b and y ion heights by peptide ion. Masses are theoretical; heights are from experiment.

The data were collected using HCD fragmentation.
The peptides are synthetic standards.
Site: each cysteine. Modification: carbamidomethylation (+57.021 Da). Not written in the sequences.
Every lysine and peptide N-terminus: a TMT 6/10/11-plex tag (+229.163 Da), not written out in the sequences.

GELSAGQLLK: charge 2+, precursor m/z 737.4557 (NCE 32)
  287.192=13 [b1]
  376.276=100 [y1]
  416.234=60 [b2]
  489.360=43 [y2]
  529.318=44 [b3]
  602.444=29 [y3]
  616.350=46 [b4]
  687.387=35 [b5]
  730.502=10 [y4]
  744.409=20 [b6]
  787.524=48 [y5]
  858.561=32 [y6]
  872.468=62 [b7]
  945.593=46 [y7]
  985.552=59 [b8]
  1058.677=28 [y8]
  1098.636=48 [b9]
  1187.720=8 [y9]

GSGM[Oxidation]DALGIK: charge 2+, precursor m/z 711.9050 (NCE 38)
  287.192=22 [b1]
  374.224=18 [b2]
  376.276=100 [y1]
  431.245=12 [b3]
  489.360=21 [y2]
  546.381=70 [y3]
  578.281=2 [b4]
  659.465=23 [y4]
  693.307=22 [b5]
  730.502=77 [y5]
  764.345=8 [b6]
  845.529=15 [y6]
  877.429=5 [b7]
  934.450=5 [b8]
  1047.534=3 [b9]

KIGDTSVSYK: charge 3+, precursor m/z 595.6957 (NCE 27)
  294.218=6 [b1(2+)]
  350.760=7 [b2(2+)]
  376.276=14 [y1]
  379.270=6 [b3(2+)]
  436.784=100 [b4(2+)]
  487.308=13 [b5(2+)]
  530.824=25 [b6(2+)]
  539.339=13 [y2]
  580.358=40 [b7(2+)]
  587.428=2 [b1]
  623.874=16 [b8(2+)]
  626.371=38 [y3]
  705.406=3 [b9(2+)]
  725.440=5 [y4]
  812.472=5 [y5]
  913.519=23 [y6]
  1085.568=3 [y8]